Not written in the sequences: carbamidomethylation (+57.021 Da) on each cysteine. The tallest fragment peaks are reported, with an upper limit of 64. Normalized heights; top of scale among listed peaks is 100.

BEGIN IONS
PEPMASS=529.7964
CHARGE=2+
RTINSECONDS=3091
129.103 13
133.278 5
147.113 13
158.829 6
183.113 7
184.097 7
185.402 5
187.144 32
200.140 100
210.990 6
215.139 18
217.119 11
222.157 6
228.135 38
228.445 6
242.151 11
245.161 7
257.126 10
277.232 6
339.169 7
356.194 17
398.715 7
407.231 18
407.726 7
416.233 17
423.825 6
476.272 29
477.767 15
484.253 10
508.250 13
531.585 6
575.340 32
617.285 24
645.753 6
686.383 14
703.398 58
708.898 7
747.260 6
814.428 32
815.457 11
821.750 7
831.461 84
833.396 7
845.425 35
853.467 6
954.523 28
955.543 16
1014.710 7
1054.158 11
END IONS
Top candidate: NLQQVTK[Succinyl]K (99%)
Modified residues: succinylation on K7
Chemical formula: C45H79N13O16
Precursor error: +1.4 ppm
Explained intensity: 58%
Backbone bonds with an ion: 5 of 7
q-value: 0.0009
From protein: GrpE protein homolog, mitochondrial (MGE1, P38523)
Location: 97-104
Species: Saccharomyces cerevisiae
Annotated peaks: y1-18 (129.103), y1 (147.113), a2 (200.140), b2 (228.135), LQ internal (242.151), QQ internal (257.126), b3-17 (339.169), b3 (356.194), y6-18^2 (407.231), y6^2 (416.233), y3 (476.272), b4 (484.253), y4 (575.340), y5 (703.398), y6-17 (814.428), y6 (831.461)

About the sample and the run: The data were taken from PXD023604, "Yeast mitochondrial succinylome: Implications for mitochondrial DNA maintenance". The biological source of the sample is Saccharomyces cerevisiae. Experimental condition: material: mitochondria (mitoplasts); genotype: wild type; extract: anti-succinyllysine enrichment. The sample was digested using trypsin. Acquisition details: instrument LTQ Orbitrap Elite, fragmentation HCD.